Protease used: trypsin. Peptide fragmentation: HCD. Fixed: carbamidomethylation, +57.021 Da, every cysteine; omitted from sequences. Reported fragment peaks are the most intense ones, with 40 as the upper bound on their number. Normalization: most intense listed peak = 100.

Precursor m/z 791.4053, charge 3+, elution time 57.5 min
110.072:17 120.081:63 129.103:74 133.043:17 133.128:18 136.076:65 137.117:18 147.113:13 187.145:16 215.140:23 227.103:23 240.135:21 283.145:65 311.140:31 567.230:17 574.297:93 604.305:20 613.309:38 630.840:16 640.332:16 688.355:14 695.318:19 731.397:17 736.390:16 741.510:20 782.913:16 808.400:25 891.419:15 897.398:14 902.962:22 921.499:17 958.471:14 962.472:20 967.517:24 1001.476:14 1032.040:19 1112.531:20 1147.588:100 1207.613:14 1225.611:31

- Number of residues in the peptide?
  19 amino acid residues.

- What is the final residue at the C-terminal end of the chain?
  Lysine [K].

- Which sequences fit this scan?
  FYEKAEESKLPEILKECMK
P(correct): 0.99

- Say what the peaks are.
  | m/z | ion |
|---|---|
| 1147.59 | y9 |
| 574.30 | y9^2+ |
| 129.10 | y1-18 |
| 136.08 | Imm-Y |
| 283.15 | a2 |
| 120.08 | Imm-F |
| 613.31 | b10^2+ |
| 1225.61 | b10 |
| 311.14 | b2 |
| 808.40 | y6 |
| 227.10 | internal-PE |
| 902.96 | y15^2+ |
| 604.31 | b10-18^2+ |
| 1112.53 | b9 |
| 695.32 | y5 |
| 133.04 | Imm-C(cam) |
| 921.50 | y7 |
| 567.23 | y4 |
| 630.84 | y10^2+ |
| 782.91 | b13^2+ |
| 1207.61 | b10-18 |
| 897.40 | b7 |
| 147.11 | y1 |

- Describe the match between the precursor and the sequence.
  Using the theoretical m/z of 791.4007, one obtains an error of +5.8 ppm.

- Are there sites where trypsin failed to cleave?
  The sequence shows 3: after K4, K9 and K15.

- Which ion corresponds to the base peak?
  The ion observed at m/z 1147.588 is y9. It represents the last 9 residues (PEILKECMK), charge 1+.

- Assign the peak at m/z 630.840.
  m/z 630.840 represents y10^2+, namely the last 10 residues (LPEILKECMK), charge 2+.